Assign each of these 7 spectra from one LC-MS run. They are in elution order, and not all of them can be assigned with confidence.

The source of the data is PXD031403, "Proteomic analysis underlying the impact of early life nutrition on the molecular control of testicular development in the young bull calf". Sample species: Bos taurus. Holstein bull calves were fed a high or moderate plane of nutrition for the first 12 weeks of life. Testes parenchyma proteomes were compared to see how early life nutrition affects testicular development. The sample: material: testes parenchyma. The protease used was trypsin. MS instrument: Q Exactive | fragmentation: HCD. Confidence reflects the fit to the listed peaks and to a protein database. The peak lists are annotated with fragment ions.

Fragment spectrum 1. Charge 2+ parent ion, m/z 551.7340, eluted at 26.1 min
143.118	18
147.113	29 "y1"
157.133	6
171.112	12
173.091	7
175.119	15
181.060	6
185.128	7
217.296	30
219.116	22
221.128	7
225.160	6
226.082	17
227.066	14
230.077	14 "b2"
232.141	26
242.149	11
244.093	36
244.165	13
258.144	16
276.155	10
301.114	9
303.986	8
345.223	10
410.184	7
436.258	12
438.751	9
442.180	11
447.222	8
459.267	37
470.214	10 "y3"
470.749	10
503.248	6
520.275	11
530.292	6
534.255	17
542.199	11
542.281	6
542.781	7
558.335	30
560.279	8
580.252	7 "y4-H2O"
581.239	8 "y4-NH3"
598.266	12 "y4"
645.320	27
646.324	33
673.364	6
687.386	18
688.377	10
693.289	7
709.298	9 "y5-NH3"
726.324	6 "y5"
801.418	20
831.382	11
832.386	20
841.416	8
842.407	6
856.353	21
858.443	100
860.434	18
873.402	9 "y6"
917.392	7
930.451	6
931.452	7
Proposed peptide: DNFQQC[Carbamidomethyl]YK [probable, 90%]

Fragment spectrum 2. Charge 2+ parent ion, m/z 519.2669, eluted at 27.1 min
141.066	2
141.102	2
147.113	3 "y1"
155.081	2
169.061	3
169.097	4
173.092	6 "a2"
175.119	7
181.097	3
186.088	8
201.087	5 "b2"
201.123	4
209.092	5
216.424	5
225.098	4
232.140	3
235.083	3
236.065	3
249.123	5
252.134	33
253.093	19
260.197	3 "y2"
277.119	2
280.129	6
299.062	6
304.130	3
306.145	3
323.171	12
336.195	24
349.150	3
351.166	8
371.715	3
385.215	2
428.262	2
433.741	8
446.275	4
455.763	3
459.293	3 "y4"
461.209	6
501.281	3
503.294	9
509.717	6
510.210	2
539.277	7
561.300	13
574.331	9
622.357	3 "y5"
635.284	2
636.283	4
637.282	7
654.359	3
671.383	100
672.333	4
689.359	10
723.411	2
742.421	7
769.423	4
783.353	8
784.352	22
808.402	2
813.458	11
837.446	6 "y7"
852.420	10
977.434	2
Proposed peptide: AENTYAQIK [probable, 90%]

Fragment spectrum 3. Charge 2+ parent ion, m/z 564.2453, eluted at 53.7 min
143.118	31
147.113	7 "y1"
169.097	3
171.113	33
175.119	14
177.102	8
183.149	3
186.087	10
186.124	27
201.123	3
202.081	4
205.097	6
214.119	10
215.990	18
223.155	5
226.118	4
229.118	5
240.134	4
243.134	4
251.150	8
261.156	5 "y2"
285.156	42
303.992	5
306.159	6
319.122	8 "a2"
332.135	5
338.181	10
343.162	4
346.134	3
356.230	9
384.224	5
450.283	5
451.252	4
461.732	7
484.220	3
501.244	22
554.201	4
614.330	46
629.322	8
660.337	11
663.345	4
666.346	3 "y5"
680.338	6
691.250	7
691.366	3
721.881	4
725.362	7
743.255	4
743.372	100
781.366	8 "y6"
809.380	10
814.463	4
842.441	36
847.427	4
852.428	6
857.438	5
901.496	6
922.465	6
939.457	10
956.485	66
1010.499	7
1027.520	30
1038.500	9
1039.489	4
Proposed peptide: C[Carbamidomethyl]WDLEYNK [probable, 90%]
Likely co-fragmented peptide: VANVELYYR, charge 2, m/z 563.80; its peaks: 171.11 is b2, 175.12 is y1, 285.16 is b3, 338.18 is y2, 384.22 is b4, 501.24 is y3, 614.33 is y4, 743.37 is y5, 842.44 is y6, 956.49 is y7, 1027.52 is y8

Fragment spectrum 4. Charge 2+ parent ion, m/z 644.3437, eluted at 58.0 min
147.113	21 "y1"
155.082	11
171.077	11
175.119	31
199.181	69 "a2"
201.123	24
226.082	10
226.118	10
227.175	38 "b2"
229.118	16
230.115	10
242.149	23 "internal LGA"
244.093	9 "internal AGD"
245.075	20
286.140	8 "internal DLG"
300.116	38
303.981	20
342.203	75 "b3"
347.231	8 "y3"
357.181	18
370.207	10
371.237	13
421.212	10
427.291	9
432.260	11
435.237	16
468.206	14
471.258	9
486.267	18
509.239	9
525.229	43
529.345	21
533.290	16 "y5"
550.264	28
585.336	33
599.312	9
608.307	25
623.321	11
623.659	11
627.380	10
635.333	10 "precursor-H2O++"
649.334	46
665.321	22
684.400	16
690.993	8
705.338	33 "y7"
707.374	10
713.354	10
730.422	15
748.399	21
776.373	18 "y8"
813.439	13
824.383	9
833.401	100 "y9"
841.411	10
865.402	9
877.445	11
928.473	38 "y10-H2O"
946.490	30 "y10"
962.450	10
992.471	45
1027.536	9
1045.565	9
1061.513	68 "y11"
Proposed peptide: LLDLGAGDGEVTK [secure, 99%]

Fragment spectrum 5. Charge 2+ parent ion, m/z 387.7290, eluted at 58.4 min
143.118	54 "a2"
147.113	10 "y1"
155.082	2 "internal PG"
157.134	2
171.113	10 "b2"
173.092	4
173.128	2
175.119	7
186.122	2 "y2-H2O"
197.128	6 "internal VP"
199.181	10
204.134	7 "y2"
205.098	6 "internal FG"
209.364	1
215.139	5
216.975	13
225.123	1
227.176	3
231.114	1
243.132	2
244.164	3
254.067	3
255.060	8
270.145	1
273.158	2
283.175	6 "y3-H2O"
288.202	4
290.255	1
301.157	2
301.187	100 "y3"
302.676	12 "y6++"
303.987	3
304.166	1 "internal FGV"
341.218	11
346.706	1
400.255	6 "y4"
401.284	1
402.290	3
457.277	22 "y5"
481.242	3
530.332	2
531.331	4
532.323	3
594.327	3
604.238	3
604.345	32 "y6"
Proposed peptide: GLFGVPGK [secure, 99%]

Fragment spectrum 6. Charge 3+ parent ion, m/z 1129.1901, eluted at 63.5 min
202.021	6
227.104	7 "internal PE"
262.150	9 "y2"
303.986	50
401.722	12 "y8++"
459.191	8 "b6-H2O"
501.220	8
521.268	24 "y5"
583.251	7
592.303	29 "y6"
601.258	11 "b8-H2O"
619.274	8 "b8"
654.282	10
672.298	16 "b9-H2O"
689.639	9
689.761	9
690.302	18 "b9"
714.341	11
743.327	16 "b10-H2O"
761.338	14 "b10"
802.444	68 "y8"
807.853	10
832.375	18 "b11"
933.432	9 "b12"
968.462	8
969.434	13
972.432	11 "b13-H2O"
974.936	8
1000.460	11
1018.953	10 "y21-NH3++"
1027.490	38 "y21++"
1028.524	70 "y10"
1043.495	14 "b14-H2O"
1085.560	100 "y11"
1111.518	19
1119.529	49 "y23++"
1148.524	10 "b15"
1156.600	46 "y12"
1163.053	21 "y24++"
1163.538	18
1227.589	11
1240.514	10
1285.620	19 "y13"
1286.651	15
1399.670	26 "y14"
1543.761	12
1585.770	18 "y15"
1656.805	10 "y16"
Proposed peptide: ASSGSSAAAAATGASPSPGGDAAWNEAGPEPLAGTTSR [secure, 99%]

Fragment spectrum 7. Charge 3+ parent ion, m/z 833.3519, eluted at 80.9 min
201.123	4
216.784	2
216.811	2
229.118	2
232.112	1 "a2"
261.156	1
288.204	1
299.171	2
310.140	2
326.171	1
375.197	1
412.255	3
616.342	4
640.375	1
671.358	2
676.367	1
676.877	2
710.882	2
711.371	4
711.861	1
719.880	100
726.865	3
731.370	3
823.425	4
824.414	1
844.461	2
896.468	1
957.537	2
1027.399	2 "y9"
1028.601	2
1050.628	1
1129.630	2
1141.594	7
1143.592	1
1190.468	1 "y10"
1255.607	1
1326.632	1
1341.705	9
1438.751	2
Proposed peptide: C[Carbamidomethyl]VEEAYSLLNEYGDDM[Oxidation]YGPEK [uncertain, 60%]
Likely co-fragmented peptide: DLPPDTALLDLQNNK, charge 2, m/z 833.93; its peaks: 229.12 is b2, 261.16 is y2, 326.17 is b3, 375.20 is y3, 616.34 is y5, 731.37 is y6, 823.43 is b8, 957.54 is y8, 1341.71 is y12, 1438.75 is y13